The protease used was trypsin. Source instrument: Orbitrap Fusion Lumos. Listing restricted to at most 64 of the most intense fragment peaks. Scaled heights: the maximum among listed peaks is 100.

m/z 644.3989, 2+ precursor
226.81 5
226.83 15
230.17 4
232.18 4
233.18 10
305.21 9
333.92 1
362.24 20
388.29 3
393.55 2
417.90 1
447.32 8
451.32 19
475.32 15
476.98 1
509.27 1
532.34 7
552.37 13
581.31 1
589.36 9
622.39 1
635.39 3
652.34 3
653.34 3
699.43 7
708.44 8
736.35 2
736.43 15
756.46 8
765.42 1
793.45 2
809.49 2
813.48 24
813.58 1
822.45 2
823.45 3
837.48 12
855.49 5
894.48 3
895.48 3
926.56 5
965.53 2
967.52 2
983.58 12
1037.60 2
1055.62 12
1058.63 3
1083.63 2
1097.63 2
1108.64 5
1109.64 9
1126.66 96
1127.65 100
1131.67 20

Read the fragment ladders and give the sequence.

With a charge of 2+, the precursor at m/z 644.3989 amounts to 1286.783 Da as a neutral molecule.

Here is the y series, read from the C-terminus and starting from water plus a proton (19.018):
y1 451.32: +432.30 = K(+304.21)
y2 552.37: +101.05 = T
y3 699.43: +147.06 = F
y4 756.46: +57.03 = G
y5 813.48: +57.02 = G
y6 926.56: +113.08 = L/I
Mass difference, last y ion to MH+: 361.23 = G with the terminal +304.21

The b ions, taken from the N-terminus, build up from a proton (1.007):
b1 362.24: +361.23 = G with the terminal +304.21
b2 475.32: +113.08 = L/I
b3 532.34: +57.02 = G
b4 589.36: +57.02 = G
b5 736.43: +147.07 = F
b6 837.48: +101.05 = T
The last b ion falls 432.30 short of MH+ minus water, which corresponds to K(+304.21)

The sequence assigned to this spectrum is [TMTpro]-GIGGFTK[TMTpro], and its computed mass is 1286.784 Da. Note that the steps do not separate L from I.

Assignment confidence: 0.99
Peak identities:
y1 +K[TMTpro]	451.32
y2 +T	552.37
y3 +F	699.43
y4 +G	756.46
y5 +G	813.48
y6 +I	926.56
b1 +[TMTpro]-G	362.24
b2 +I	475.32
b3 +G	532.34
b4 +G	589.36
b5 +F	736.43
b6 +T	837.48
a2	447.32
a5	708.44
a6	809.49
prec-H2O++	635.39
tag ion	305.21